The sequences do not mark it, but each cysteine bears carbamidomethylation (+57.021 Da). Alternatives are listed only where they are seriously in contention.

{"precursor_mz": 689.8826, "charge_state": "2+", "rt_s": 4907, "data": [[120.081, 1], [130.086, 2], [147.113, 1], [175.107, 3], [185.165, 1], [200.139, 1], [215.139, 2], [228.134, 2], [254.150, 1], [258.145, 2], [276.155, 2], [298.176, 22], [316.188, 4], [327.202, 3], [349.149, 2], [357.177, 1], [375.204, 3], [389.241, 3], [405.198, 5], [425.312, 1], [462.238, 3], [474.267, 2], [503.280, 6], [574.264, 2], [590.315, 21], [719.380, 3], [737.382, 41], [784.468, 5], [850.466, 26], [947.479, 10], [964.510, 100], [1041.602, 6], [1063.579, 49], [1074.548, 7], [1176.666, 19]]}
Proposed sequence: TTLVNLFSNLEK, probability 99%
Monoisotopic mass: 1377.7504 Da | Organism: Chlamydomonas reinhardtii | Observed mass: 1377.751 Da
Fragment matches:
y1	147.113
y2	276.155
y3	389.241
y4	503.280
y5	590.315
y6	737.382
y7	850.466
y8	964.510
y9	1063.579
y10	1176.666
b3	316.188
y1-NH3	130.086
y2-H2O	258.145
y6-H2O	719.380
y8-NH3	947.479
b3-H2O	298.176
a2	175.107
NL-CO internal	200.139
TL internal	215.139
NL internal	228.134
LVN internal	327.202
FSN internal	349.149
NLE internal	357.177
NLF internal	375.204
NLFS internal	462.238
Imm-F	120.081

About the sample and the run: The specimen is from Chlamydomonas reinhardtii. Conditions of this sample: material: cells, membrane-enriched pellet; treatment: UV-B; time: 16 h; medium: High Salt Medium. Cleavage enzyme: trypsin. The experiment used Q Exactive HF as its mass spectrometer.